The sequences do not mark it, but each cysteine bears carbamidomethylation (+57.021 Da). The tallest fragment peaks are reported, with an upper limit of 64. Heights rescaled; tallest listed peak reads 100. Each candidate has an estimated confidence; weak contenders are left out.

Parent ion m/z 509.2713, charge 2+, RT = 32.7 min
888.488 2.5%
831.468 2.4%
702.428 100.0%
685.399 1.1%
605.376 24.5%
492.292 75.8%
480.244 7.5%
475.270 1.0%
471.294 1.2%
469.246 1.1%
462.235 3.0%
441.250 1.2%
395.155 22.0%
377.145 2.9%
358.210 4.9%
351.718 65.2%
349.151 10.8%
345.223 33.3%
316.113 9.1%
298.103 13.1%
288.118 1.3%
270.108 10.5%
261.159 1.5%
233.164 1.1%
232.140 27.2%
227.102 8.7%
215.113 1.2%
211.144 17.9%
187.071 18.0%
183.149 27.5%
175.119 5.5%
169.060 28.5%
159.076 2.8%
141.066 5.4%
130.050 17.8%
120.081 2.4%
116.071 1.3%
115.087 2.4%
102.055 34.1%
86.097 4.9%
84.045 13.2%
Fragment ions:
* 84.05 = E-H2O immonium
* 86.10 = L/I immonium
* 102.06 = a1
* 120.08 = F immonium
* 159.08 = a2
* 169.06 = b2-H2O
* 175.12 = y1
* 183.15 = PL-CO internal
* 187.07 = b2
* 211.14 = PL internal
* 215.11 = y2-NH3
* 227.10 = EP internal
* 232.14 = y2
* 233.16 = LF-CO internal
* 261.16 = LF internal
* 288.12 = a3
* 298.10 = b3-H2O
* 316.11 = b3
* 345.22 = y3
* 351.72 = y6++
* 358.21 = PLF internal
* 395.16 = b4-H2O
* 471.29 = PLFL internal
* 475.27 = y4-NH3
* 492.29 = y4
* 605.38 = y5
* 685.40 = y6-NH3
* 702.43 = y6
* 831.47 = y7
* 888.49 = y8
Best match: EGEPLFLGR, very high, 99%
Elemental formula: C46H72N12O14
Theoretical neutral mass: 1016.5291 Da
Matched intensity: 90%
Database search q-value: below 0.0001
From protein: Uncharacterized protein (NEZAVI_LOCUS11862, A0A9P0HJN3)
Organism: Nezara viridula
Neutral mass: 1016.528 Da

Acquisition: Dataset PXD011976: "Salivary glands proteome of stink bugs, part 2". The sample was obtained from Nezara viridula. The sample: material: salivary glands; sex and stage: mature female; extract: soluble protein extract, trypsin digest. The digesting enzyme was trypsin. The peptides were measured on Q Exactive Plus.